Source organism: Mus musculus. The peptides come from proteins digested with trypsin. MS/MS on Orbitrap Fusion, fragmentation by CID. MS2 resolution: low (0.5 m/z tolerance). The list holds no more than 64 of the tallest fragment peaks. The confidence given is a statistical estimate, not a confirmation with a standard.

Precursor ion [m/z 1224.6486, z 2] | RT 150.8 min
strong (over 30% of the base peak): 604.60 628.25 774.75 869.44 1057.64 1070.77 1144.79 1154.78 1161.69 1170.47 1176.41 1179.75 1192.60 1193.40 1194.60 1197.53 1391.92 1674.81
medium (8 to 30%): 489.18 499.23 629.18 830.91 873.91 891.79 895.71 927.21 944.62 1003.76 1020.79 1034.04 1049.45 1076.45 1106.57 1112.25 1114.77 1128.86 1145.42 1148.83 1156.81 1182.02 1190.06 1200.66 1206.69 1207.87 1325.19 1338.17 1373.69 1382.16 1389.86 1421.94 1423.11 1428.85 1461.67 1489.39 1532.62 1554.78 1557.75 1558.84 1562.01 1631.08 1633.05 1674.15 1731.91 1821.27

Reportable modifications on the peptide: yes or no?
Yes, it bears acetylation on the N-terminus and a TMT 6/10/11-plex tag on K21.

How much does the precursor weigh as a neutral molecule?
Applying (m/z − 1.00728) × 2 yields 2447.283 Da.

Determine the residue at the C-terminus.
That is lysine (K).

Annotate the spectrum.
604.60: y3
774.75: y5
873.91: y6
1020.79: y7
1148.83: y8
1391.92: y10
1562.01: y12
1633.05: y13
1821.27: y15
499.23: b5
628.25: b6
944.62: b10
1057.64: b11
1428.85: b14
1674.81: b16
1731.91: b17
1003.76: y7-NH3
869.44: b9-H2O
1557.75: b15-H2O
1558.84: b15-NH3
629.18: b6 iso1

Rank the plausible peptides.
(+42.01)-SQVAAESTAGLDQQFVGLDLK(+229.16) (almost certain)

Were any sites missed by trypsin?
No site was missed.